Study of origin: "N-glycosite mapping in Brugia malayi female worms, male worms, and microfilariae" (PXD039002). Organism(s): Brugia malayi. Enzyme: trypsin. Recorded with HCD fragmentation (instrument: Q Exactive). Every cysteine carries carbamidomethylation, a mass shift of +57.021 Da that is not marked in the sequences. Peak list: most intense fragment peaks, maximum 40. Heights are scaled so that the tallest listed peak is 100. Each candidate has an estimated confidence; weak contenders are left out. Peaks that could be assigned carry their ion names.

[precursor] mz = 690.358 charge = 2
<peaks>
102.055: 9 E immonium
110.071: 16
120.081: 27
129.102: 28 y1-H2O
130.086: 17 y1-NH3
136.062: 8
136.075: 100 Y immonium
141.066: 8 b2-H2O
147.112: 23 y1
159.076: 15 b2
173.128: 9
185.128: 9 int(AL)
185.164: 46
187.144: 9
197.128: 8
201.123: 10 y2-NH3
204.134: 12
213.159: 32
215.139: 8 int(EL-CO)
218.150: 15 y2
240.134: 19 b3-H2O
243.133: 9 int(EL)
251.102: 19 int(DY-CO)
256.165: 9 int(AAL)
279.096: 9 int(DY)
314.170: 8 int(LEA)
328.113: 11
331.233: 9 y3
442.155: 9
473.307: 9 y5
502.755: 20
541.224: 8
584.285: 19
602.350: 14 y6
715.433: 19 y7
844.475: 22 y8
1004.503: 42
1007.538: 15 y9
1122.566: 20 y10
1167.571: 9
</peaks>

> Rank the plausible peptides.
{"GTVDYELEAALAK": 0.99}

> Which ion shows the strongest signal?
Peak m/z 136.075 -> Y immonium: the immonium ion of tyrosine.

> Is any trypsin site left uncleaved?
There are none.

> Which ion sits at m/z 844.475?
The peak at m/z 844.475 is y8: the last 8 residues (ELEAALAK), charge 1+.